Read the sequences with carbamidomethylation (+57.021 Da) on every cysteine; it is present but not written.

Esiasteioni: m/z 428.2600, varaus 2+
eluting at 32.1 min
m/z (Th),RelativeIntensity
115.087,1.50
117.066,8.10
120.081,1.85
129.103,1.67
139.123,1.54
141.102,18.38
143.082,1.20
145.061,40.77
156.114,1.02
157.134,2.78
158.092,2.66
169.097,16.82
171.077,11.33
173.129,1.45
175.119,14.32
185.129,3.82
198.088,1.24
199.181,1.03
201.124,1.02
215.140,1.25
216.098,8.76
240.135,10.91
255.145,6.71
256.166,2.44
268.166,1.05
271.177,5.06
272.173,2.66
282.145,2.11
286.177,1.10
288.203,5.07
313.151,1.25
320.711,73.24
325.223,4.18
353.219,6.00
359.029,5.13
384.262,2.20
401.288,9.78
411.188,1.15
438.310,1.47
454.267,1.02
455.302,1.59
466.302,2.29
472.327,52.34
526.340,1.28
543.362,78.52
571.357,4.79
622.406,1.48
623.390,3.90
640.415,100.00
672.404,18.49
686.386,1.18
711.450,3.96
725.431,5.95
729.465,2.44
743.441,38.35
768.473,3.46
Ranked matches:
* SGAPAALLR | 90%
Molecular formula: C37H66N12O11
Cleavages seen: 8 of 8
Protein match: Rab11 family-interacting protein 4 (RAB11FIP4, Q86YS3)
Position in protein: 8-16
Taxon: Homo sapiens
Stretches of unproven order: none
Explained peaks: 175.119: y1, 288.203: y2, 401.288: y3, 472.327: y4, 543.362: y5, 640.415: y6, 320.711: y6^2, 711.450: y7, 768.473: y8, 145.061: b2, 216.098: b3, 313.151: b4, 158.092: y1-NH3, 271.177: y2-NH3, 384.262: y3-NH3, 455.302: y4-NH3, 526.340: y5-NH3, 623.390: y6-NH3, 198.088: b3-H2O, 117.066: a2, 115.087: int. AA-CO, 141.102: int. AP-CO, 143.082: int. AA, 157.134: int. AL-CO, 169.097: int. AP, 185.129: int. AL, 240.135: int. APA, 256.166: int. AAL, 353.219: int. PAAL, 466.302: int. PAALL

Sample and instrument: Taxon: Homo sapiens. Fragmentation was done with HCD.